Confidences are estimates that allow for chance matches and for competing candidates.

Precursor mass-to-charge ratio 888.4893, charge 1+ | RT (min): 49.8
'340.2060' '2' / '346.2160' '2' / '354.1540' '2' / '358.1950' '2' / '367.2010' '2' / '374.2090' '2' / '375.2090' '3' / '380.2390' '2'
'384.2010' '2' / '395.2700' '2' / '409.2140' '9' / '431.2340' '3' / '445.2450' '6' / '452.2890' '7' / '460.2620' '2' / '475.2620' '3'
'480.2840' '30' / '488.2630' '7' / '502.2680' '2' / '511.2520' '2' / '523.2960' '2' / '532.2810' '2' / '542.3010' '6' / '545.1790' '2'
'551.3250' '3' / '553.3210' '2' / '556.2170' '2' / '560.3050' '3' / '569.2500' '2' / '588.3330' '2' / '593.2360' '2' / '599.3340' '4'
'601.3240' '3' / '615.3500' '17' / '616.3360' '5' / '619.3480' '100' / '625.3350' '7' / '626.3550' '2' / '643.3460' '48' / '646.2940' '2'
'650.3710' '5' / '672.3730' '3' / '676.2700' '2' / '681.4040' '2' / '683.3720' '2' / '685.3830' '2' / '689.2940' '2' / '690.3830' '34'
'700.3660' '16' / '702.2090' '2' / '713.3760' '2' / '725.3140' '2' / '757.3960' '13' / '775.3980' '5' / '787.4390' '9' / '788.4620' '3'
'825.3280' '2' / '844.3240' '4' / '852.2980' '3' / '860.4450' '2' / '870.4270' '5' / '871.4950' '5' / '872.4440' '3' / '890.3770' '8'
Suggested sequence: TPAPLYGGL
Match probability: 99%
Mods: none
Monoisotopic mass: 887.4753 Da
Precursor mass error: +7.6 ppm
Matched intensity: 71%
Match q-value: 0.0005
Source protein: Dual oxidase maturation factor 2 (DUOXA2, Q1HG44)
Location: 200-208
Protein's organism: Homo sapiens
Neutral mass: 887.482 Da
Residues whose order the peaks leave open: none
Assignments: 409.2140 (y4), 619.3480 (y6), 690.3830 (y7), 787.4390 (y8), 367.2010 (b4), 480.2840 (b5), 643.3460 (b6), 700.3660 (b7), 757.3960 (b8), 625.3350 (b6-18), 452.2890 (a5), 615.3500 (a6), 672.3730 (a7), 374.2090 (internal PLY), 431.2340 (internal PLYG), 445.2450 (internal APLY), 542.3010 (internal PAPLY)

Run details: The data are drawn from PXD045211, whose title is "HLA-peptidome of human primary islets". Organism: Homo sapiens. Conditions of this sample: material: pancreatic islets; clinical group: non-diabetic donor; treatment: none (untreated); extract: HLA class I-bound peptides (W6/32 immunoprecipitation). Was there a digestion step? No, the peptides were measured without protease treatment. Mass spectrometer: timsTOF SCP.